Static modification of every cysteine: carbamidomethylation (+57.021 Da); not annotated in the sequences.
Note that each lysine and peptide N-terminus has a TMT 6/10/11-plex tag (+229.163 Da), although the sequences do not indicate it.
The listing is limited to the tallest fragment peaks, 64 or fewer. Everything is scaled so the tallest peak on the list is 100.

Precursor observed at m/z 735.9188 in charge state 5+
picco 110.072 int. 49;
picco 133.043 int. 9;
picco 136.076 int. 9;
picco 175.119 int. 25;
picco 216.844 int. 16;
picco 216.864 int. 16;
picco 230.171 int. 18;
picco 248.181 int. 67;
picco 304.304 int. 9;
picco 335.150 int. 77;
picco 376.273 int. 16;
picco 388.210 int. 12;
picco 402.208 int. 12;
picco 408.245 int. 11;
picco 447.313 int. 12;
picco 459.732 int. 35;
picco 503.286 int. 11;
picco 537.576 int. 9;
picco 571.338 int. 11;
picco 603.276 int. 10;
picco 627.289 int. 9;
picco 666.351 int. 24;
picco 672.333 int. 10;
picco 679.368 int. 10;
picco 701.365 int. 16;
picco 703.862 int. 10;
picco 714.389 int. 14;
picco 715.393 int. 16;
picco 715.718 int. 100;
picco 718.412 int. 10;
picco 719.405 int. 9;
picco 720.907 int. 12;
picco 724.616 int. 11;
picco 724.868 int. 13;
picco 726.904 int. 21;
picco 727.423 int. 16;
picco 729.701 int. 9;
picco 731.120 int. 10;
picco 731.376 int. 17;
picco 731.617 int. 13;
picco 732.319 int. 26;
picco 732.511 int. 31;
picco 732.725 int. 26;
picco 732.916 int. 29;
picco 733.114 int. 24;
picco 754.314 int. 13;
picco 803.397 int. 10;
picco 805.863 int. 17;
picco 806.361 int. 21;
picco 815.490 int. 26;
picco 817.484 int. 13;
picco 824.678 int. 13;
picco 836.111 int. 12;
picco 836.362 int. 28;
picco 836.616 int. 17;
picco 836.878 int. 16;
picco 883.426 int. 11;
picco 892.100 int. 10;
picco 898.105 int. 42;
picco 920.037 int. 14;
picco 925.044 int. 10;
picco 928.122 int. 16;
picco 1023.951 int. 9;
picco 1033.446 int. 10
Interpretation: CLYHTEGDHCQFCQHGYYGDALRQDCR
Conf.: high, 90%
Modifications: only the fixed ones | Calculated mass: 3674.5499 Da | Intensity explained: 33% | Cleavages seen: 9 of 26 | From protein: Laminin subunit beta-1 (Lamb1, A0A8I5ZQ25) | Neutral mass: 3674.558 Da
Ion assignments: y2 335.15, imm. H 110.07, y7^2 459.73, parent-NH3^5 732.51, parent-H2O^5 732.32, y1 175.12, b3 666.35, y13^2 isotope 806.36, cleaved tag 230.17, y13^2 805.86, b20^3 920.04, b4^2 402.21, b2 503.29, b8^2 603.28, imm. C(cam) 133.04, imm. Y 136.08, y10^2 627.29, y13^3 537.58

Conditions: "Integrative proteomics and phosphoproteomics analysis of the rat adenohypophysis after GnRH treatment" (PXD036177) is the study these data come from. Sample: Rattus norvegicus. Digestion enzyme: trypsin. Peptides were fragmented with HCD and the spectra were recorded on Q Exactive HF.